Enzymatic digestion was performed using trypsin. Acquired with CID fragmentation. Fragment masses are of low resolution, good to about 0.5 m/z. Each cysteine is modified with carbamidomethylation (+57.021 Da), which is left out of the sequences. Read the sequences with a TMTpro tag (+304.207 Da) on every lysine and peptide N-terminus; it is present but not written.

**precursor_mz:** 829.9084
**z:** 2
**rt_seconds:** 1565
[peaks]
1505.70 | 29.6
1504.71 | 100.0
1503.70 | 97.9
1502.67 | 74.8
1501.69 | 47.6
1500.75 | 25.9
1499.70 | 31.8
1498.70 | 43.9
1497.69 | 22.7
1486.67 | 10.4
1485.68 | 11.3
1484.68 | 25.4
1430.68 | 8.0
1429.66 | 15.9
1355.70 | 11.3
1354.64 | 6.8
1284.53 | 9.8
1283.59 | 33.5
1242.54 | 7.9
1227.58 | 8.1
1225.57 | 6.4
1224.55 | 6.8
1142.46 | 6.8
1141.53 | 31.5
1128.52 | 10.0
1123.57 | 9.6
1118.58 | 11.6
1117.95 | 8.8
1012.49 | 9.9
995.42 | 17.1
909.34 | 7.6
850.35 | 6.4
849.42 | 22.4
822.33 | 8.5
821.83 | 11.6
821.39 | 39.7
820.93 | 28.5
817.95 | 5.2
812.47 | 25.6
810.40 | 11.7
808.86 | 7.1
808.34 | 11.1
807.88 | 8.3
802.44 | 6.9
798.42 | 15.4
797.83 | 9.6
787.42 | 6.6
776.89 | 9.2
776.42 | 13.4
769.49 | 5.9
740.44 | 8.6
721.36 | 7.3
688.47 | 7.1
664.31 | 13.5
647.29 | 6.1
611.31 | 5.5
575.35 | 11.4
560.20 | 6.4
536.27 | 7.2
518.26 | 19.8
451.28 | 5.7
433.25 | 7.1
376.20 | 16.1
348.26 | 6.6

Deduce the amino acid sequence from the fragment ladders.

The precursor has m/z 829.9084 and charge 2+, which gives a neutral mass of 1657.802 Da.

Series: y; read from: C-terminus; start: water plus a proton (19.018):
y(n) 810.40: +791.38 = a gap that this step does not resolve
y(n) 995.42: +185.02 = tentatively A + N, or G + Q, order unknown
y(n) 1123.57: +128.15 = Q
y(n) 1283.59: +160.02 = C(+57.02)
Subtract the last y ion from the whole peptide (MH+): 375.22 = A with the terminal +304.21

b series (read from the N-terminus; start 1.007, a proton):
b1 376.20: +375.19 = A with the terminal +304.21
b2 536.27: +160.07 = C(+57.02)
b3 664.31: +128.04 = Q
b4 721.36: +57.05 = G
b5 849.42: +128.06 = Q
b6 1012.49: +163.07 = Y
b7 1141.53: +129.04 = E
b8 1242.54: +101.01 = T
b9 1355.70: +113.16 = L/I
b10 1484.68: +128.98 = E
From the final b ion to the full peptide (MH+, water subtracted): 156.12 = R

The peptide comes out as ACQGQYETIER, calculated mass 1657.805 Da. These steps cannot tell L from I.

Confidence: near certain, 99%
Assignments: {"810.40": "y6", "995.42": "y8", "1123.57": "y9", "1283.59": "y10", "376.20": "b1", "536.27": "b2", "664.31": "b3", "721.36": "b4", "849.42": "b5", "1012.49": "b6", "1141.53": "b7", "1242.54": "b8", "1355.70": "b9", "1484.68": "b10", "1224.55": "b8-H2O", "348.26": "a1", "518.26": "y4 or b2-H2O", "820.93": "p-H2O²⁺", "850.35": "b5 isotope", "1142.46": "b7 isotope", "1284.53": "y10 isotope", "1485.68": "b10 isotope"}